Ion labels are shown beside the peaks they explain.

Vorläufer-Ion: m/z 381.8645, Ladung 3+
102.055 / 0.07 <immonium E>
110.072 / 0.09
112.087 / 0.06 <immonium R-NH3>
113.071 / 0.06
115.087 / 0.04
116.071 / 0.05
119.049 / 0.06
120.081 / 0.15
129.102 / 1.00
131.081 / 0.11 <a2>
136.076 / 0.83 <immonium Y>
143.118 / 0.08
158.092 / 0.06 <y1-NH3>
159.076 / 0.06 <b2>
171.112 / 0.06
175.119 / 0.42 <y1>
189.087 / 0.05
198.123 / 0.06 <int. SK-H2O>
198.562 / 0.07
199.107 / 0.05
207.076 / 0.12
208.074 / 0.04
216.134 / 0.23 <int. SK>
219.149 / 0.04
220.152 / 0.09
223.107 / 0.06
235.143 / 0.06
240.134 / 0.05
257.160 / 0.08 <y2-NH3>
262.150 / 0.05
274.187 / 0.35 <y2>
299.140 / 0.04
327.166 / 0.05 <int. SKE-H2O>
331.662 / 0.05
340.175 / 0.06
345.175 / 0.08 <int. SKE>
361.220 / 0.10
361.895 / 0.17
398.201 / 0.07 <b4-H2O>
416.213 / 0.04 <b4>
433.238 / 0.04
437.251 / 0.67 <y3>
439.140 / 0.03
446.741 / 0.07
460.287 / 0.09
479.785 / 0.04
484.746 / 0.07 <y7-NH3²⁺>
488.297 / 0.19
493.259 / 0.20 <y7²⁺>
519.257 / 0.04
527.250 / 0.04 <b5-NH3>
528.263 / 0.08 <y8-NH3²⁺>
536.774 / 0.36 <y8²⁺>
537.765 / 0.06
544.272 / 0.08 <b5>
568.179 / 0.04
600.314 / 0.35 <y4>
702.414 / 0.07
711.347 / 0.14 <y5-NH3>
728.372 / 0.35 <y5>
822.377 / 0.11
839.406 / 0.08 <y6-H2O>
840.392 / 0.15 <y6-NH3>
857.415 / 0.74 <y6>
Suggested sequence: ASKEQYYVR, probability 99%
Chemical formula: C51H78N14O16
Monoisotopic mass: 1142.5720 Da
Mass error: -0.3 ppm
Share of listed intensity explained: 63%
Bond coverage: 8 of 8
Order taken from the database: none

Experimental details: The sample originates from Homo sapiens. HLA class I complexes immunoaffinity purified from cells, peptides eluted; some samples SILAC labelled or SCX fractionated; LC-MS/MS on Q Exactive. Conditions of this sample: strain: HCC1143; material: cells; extract: HLA class I bound peptides (immunoprecipitation); method: Q Exactive. Fragmentation was done with HCD.